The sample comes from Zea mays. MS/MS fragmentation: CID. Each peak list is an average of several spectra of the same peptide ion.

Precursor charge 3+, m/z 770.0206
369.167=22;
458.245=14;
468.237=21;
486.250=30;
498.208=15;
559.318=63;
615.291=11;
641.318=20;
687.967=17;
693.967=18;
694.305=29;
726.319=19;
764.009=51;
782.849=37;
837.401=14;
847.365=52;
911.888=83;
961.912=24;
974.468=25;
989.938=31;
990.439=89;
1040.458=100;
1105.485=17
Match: VETGVEEGDTVSMHYDPMIAK [90%]
Intensity explained: 78%
Backbone bonds with an ion: 9 of 20
Interpreted peaks: b4-H2O = 369.167, b5-H2O = 468.237, b5 = 486.250, y5 = 559.318, b6 = 615.291, y19 3+ = 693.967, y19 3+ isotope = 694.305, b7-H2O = 726.319, p-H2O 3+ = 764.009, y14 2+ = 782.849, y7 = 837.401, y15 2+ = 847.365, y16 2+ = 911.888, y8 = 974.468, y18 2+ = 989.938, y19 2+ = 1040.458, y9 = 1105.485